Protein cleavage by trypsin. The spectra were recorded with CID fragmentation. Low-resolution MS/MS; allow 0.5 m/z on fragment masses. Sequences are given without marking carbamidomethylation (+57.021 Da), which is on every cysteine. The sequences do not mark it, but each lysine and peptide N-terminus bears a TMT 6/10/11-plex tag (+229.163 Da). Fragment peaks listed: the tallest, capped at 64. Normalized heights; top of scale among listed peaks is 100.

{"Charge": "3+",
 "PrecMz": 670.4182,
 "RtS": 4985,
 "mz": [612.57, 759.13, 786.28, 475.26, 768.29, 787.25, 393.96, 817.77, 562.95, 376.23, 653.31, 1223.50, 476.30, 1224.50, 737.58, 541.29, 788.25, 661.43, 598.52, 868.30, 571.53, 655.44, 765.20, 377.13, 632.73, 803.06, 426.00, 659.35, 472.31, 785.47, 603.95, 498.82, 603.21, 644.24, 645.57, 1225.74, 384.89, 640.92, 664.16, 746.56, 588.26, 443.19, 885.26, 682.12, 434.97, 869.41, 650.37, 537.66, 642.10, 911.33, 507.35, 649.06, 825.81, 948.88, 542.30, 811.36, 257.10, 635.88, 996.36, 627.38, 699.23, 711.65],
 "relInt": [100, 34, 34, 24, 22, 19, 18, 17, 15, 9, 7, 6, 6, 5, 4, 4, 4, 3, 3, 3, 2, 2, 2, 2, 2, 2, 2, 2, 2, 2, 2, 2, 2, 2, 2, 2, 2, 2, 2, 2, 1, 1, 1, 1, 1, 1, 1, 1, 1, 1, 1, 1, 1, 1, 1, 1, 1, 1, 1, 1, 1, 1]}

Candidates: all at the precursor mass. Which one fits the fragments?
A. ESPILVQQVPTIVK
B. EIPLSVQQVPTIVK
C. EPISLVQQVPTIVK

Option: B; peptide: EIPLSVQQVPTIVK.

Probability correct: 99%
Fragment assignments: 376.23 y(1), 377.13 y(1) iso1, 393.96 y(5)++, 472.31 b(2), 475.26 y(2), 476.30 y(2) iso1, 541.29 a(3), 562.95 b(8)++, 571.53 y(8)++, 612.57 b(9)++, 655.44 y(10)-H2O++, 759.13 b(12)-H2O++, 768.29 y(5)-H2O or b(12)++, 786.28 y(5), 787.25 y(5) iso1, 817.77 b(13)++, 868.30 b(6), 869.41 b(6) iso1, 1223.50 b(9), 1224.50 b(9) iso1